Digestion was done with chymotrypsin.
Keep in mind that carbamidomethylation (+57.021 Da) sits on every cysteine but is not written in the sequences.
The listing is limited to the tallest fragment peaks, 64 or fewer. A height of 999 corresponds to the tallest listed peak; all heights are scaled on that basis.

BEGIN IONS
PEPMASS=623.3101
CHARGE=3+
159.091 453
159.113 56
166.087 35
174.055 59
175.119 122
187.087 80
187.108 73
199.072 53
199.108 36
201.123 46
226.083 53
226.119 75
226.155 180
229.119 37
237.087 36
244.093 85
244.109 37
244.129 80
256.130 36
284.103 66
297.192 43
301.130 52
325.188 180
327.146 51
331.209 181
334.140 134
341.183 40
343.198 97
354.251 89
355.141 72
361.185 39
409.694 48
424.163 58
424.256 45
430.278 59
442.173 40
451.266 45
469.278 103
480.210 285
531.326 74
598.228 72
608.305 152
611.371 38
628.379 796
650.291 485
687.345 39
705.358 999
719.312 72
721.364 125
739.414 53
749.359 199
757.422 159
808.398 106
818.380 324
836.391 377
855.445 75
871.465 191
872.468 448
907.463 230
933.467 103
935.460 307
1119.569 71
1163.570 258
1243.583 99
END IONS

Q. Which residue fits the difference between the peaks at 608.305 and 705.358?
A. Between the peaks lies a gap of 97.053, matching proline (P), for which the residue mass is 97.053.

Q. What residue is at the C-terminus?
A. W (tryptophan).

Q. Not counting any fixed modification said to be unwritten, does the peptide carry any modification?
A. Yes. Present: dioxidation on W16.

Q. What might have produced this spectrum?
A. YRDGSAVSVIDPKKDW[Dioxidation] (0.90)

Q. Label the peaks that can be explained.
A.
705.358  y5
650.291  b6
159.091  immonium W
836.391  b8
818.380  b8-H2O
935.460  b9
480.210  y3
1163.570  b11
907.463  a9
749.359  b7
226.155  int. PK
608.305  y4
721.364  a7
808.398  a8
933.467  y7
469.278  int. DPKK
354.251  int. PKK
244.129  int. KD
187.108  int. VS
1119.569  y9
159.113  int. VS-CO
409.694  b8-H2O^2
201.123  int. ID-CO
341.183  int. DPK
687.345  y5-H2O
229.119  int. ID
237.087  y1

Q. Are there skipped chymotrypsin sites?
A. The number of missed sites is 1: after Y1.

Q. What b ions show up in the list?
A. b6, b7, b8, b9 and b11.